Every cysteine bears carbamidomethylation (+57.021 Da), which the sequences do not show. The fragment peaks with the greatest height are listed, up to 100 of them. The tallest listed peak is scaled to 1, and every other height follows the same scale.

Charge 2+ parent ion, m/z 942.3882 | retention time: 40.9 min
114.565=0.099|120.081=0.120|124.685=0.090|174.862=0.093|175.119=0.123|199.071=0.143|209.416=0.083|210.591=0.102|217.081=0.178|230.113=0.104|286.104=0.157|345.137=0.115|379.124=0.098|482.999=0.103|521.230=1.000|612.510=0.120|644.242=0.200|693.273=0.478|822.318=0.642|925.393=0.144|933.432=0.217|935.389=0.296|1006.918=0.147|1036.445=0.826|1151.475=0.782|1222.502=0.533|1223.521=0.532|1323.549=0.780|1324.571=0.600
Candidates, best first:
1. ESSEQTADTIEGDWCR [99%]
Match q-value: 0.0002
Organism: Apis mellifera
Neutral mass: 1882.762 Da
Order not shown by the fragments: E1-S2, S3-Q5, G12-D13, W14-C15
Fragment annotation: {"521.230": "y3", "1036.445": "y8", "1151.475": "y9", "1323.549": "y11", "822.318": "y6", "1222.502": "y10", "693.273": "y5", "935.389": "y7", "644.242": "b6-18", "217.081": "b2", "286.104": "b3-18", "199.071": "b2-18", "175.119": "y1", "345.137": "internal SEQ", "230.113": "internal QT"}

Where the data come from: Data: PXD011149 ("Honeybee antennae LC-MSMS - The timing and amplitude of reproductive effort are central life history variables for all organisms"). The sample was sourced from Apis mellifera. The protein sample was treated with trypsin for digestion. These spectra were measured on Q Exactive.